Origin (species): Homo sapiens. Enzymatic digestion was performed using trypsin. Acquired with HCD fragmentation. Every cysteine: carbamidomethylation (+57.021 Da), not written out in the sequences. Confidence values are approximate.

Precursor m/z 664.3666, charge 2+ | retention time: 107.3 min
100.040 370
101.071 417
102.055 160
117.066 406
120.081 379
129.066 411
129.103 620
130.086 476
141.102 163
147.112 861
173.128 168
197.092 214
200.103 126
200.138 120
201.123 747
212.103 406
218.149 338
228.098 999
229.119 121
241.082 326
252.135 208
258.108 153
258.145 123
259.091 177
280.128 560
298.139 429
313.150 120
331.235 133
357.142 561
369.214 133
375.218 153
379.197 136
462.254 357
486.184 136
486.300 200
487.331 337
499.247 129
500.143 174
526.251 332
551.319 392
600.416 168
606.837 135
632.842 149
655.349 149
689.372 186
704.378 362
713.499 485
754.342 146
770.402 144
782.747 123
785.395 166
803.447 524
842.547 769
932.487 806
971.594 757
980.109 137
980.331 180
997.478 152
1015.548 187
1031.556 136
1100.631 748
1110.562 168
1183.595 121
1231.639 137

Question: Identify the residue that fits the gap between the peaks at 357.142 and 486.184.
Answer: The spacing of 129.042 matches glutamate (E), whose residue mass is 129.043.

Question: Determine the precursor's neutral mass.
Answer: (m/z − 1.00728) × 2 = 1326.719 Da.

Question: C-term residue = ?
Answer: Lysine (K).

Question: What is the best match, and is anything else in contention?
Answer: (ac)-GQEEELLRIAK, 0.99

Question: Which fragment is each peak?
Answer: y1+ at 147.112, y2+ at 218.149, y3+ at 331.235, y4+ at 487.331, y5+ at 600.416, y6+ at 713.499, y7+ at 842.547, y8+ at 971.594, y8++ at 486.300, y9+ at 1100.631, b1+ at 100.040, b2+ at 228.098, b3+ at 357.142, b4+ at 486.184, b8+ at 997.478, b8++ at 499.247, b9+ at 1110.562, y1-H2O+ at 129.103, y1-NH3+ at 130.086, y2-H2O+ at 200.138, y2-NH3+ at 201.123, a2+ at 200.103, parent-H2O++ at 655.349, internal EE-H2O at 241.082, internal QE at 258.108, internal EE at 259.091, imm. Q at 101.071, imm. E at 102.055

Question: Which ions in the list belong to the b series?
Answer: b1, b2, b3, b4, b8 and b9.

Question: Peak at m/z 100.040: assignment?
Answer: m/z 100.040 is assigned as b1+, that is, the first residue (G), charge 1+.